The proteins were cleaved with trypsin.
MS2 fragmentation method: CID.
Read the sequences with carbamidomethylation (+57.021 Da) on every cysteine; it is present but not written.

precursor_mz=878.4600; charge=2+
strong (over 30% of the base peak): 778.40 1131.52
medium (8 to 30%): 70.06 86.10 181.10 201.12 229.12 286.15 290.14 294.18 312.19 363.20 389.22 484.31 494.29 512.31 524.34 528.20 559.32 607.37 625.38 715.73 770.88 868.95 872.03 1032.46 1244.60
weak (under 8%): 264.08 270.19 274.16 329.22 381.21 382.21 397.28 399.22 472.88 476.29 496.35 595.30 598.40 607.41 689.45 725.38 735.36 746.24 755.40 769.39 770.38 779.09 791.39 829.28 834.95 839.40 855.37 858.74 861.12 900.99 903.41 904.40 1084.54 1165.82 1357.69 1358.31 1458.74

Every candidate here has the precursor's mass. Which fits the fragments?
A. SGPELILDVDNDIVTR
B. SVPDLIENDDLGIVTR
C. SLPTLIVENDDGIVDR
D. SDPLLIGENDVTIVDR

C, which is SLPTLIVENDDGIVDR.

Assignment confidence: 0.99
Fragment annotation: 70.06 -> imm P | 86.10 -> imm L/I | 201.12 -> b2 | 270.19 -> a3 | 290.14 -> y2 | 381.21 -> b4-H2O | 389.22 -> y3 | 399.22 -> b4 | 484.31 -> a5 | 494.29 -> b5-H2O | 512.31 -> b5 | 524.34 -> internal PTLIV | 559.32 -> y5 | 607.37 -> b6-H2O | 625.38 -> b6 | 769.39 -> y14-H2O²⁺ | 778.40 -> y14²⁺ | 834.95 -> y15²⁺ | 903.41 -> y8 | 1032.46 -> y9 | 1131.52 -> y10 | 1244.60 -> y11 | 1357.69 -> y12 | 1458.74 -> y13